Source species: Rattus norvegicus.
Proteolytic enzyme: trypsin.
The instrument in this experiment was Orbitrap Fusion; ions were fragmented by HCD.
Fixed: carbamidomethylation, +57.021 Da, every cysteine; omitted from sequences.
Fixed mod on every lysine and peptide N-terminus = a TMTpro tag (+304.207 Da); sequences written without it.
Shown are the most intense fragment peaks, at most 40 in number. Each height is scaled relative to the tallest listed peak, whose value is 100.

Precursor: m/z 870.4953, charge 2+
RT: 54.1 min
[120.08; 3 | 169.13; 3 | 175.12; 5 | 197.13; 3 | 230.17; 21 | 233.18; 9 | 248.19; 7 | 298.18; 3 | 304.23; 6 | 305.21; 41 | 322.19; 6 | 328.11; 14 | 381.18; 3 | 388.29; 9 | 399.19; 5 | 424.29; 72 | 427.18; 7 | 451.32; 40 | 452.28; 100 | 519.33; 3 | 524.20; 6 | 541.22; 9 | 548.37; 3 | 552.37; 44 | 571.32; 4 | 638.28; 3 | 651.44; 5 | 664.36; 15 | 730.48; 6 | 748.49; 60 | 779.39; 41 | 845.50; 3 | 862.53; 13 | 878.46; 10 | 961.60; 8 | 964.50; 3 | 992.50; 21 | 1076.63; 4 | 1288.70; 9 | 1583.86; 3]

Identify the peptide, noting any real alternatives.
FPDDVNPVTK (confidence 0.99)

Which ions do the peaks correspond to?
| m/z | ion |
|---|---|
| 120.08 | imm. F |
| 169.13 | int. PV-CO |
| 197.13 | int. PV |
| 298.18 | int. PVT |
| 305.21 | intact tag |
| 328.11 | int. PDD |
| 424.29 | a1 |
| 427.18 | int. PDDV |
| 451.32 | y1 |
| 452.28 | b1 |
| 541.22 | int. PDDVN |
| 552.37 | y2 |
| 638.28 | int. PDDVNP |
| 651.44 | y3 |
| 664.36 | b3 |
| 730.48 | y4-H2O |
| 748.49 | y4 |
| 779.39 | b4 |
| 845.50 | y5-NH3 |
| 862.53 | y5 |
| 878.46 | b5 |
| 961.60 | y6 |
| 964.50 | a6 |
| 992.50 | b6 |
| 1076.63 | y7 |
| 1288.70 | y9 |

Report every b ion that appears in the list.
b1, b3, b4, b5 and b6.

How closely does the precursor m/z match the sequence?
A theoretical m/z of 870.4948 puts the error at +0.6 ppm.

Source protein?
Succinate dehydrogenase assembly factor 4, mitochondrial (Sdhaf4, A6JJB3), residues 87 to 96.

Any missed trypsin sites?
No missed cleavages.